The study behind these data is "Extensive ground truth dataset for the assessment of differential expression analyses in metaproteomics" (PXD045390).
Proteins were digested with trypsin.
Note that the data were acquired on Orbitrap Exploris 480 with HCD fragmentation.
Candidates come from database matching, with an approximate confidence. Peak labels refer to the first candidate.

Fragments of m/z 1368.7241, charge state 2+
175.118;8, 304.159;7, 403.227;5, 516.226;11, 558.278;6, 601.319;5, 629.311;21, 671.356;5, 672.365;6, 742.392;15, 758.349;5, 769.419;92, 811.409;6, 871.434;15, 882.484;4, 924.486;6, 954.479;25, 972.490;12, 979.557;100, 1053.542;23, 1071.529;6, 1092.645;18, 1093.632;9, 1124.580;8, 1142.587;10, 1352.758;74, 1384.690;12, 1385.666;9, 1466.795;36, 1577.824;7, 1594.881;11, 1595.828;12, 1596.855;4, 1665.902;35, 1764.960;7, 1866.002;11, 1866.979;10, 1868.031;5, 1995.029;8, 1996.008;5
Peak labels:
| m/z | ion |
|---|---|
| 175.118 | y1 +R |
| 304.159 | y2 +E |
| 403.227 | y3 +V |
| 672.365 | y6 +PTA |
| 769.419 | y7 +P |
| 979.557 | y9 +PL |
| 1092.645 | y10 +L |
| 1352.758 | y12 +PY |
| 1466.795 | y13 +N |
| 1594.881 | y14 +Q |
| 1665.902 | y15 +A |
| 1764.960 | y16 +V |
| 1866.002 | y17 +T |
| 1995.029 | y18 +E |
| 516.226 | b5 |
| 629.311 | b6 +L |
| 742.392 | b7 +L |
| 871.434 | b8 +E |
| 972.490 | b9 +T |
| 1142.587 | b11 +VA |
| 1384.690 | b13 +QN |
| 558.278 | y5-NH3 |
| 1577.824 | y14-NH3 |
| 954.479 | b9-H2O |
| 1053.542 | b10-H2O |
| 1124.580 | b11-H2O |
| 601.319 | a6 |
Leading candidate: ASDELLLETVAQNPYLPLPPTAVER - 0.99
Elemental formula: C123H198N30O40
Monoisotopic mass: 2735.4382 Da
Explained intensity: 87%
Cleavages seen: 16 of 24
Measured neutral mass: 2735.434 Da
Residues whose order the peaks leave open: A1-L5, P14-Y15, P17-L18, P20-A22